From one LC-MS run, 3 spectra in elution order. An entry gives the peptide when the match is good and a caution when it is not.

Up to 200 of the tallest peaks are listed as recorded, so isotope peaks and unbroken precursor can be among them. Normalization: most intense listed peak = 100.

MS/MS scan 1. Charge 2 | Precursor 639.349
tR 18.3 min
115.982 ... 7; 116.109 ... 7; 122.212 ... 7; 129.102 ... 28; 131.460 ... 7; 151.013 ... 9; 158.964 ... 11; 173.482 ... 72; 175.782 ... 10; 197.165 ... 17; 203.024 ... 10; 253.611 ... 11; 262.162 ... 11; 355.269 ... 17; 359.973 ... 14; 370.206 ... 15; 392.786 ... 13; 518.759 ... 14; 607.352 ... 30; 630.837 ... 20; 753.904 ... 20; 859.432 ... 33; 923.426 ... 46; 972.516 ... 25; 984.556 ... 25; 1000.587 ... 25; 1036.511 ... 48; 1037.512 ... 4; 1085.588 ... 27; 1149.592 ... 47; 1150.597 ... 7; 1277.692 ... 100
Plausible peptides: no reliable match

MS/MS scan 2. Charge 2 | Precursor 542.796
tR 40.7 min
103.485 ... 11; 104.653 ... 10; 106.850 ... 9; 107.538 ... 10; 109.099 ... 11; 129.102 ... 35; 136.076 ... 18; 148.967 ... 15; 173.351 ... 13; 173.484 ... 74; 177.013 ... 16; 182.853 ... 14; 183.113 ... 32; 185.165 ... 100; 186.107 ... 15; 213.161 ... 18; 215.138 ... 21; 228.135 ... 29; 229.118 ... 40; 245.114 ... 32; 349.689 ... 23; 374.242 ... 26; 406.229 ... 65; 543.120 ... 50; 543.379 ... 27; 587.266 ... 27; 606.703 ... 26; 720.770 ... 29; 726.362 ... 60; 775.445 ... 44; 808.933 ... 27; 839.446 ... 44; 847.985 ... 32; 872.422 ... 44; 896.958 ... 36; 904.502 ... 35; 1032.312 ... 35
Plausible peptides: no confident match

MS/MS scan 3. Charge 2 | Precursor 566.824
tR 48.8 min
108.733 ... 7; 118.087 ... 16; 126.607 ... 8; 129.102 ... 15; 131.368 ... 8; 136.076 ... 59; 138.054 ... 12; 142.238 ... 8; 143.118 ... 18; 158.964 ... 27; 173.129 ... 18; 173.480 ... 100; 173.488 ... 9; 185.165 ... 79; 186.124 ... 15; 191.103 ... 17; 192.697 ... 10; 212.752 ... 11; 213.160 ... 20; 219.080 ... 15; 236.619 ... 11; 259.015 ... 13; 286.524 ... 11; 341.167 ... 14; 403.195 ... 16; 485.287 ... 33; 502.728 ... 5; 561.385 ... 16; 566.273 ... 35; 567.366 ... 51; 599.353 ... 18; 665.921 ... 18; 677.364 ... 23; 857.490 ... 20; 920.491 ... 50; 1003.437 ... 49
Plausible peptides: unidentified

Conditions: The analysed material came from Homo sapiens. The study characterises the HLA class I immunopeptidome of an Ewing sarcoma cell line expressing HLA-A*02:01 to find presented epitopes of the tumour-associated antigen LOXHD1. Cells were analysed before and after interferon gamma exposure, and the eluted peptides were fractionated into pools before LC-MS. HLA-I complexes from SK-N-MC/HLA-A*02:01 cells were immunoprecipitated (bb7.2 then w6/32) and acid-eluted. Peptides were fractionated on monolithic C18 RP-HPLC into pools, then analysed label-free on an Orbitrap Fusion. Experimental condition: run type: fraction series; strain: SK-N-MC expressing HLA-A*02:01; material: cells; health: Ewing sarcoma; treatment: untreated; extract: HLA class I peptides (bb7.2 immunoprecipitation); fraction: 1. The peptides under study were measured in the absence of a protease digestion step. Note that the instrument was Orbitrap Fusion.